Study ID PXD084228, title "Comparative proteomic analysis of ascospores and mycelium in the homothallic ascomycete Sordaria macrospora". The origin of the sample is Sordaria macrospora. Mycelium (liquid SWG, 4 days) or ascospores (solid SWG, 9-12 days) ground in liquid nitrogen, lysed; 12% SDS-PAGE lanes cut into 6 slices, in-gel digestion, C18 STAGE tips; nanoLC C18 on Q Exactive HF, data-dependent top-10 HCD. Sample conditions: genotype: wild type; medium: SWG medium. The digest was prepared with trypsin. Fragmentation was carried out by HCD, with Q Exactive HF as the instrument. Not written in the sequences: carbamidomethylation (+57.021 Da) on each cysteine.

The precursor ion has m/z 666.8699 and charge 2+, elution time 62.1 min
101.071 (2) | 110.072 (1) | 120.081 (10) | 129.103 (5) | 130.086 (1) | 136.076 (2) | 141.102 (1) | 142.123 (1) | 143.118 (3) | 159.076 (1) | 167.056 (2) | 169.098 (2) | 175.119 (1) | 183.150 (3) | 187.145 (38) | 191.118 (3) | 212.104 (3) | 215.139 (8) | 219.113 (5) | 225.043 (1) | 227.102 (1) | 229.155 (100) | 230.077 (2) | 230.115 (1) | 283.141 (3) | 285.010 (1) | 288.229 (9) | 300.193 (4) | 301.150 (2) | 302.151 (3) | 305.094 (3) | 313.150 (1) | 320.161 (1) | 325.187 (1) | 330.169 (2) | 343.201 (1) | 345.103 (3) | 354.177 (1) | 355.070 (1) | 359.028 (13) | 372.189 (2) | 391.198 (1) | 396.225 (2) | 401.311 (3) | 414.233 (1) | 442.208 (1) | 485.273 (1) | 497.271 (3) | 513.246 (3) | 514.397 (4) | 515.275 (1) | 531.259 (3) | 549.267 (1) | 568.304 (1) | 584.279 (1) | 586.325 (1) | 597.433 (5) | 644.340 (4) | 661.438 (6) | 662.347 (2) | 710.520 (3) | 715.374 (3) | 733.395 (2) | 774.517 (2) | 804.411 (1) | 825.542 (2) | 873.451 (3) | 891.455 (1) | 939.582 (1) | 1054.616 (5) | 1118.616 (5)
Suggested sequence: FATASALAASAAAPL (0.90)
Modified residues: none | Elemental formula: C60H97N15O19 | Calculated monoisotopic mass: 1331.7085 Da | Backbone bonds with an ion: 9 of 14 | Organism: Sordaria macrospora | Precursor neutral mass: 1331.725 Da
Annotated peaks:
120.081 → F immonium
141.102 → int. AP-CO
159.076 → int. AS
169.098 → int. AP
191.118 → a2
212.104 → int. ASA-H2O
219.113 → b2
229.155 → y2
230.115 → int. ASA
300.193 → y3
301.150 → int. AASA
302.151 → b3-H2O
320.161 → b3
343.201 → int. ASAL
391.198 → b4
531.259 → b6-H2O
549.267 → b6
644.340 → b7-H2O
662.347 → b7
715.374 → b8-H2O
733.395 → b8
873.451 → b10-H2O
891.455 → b10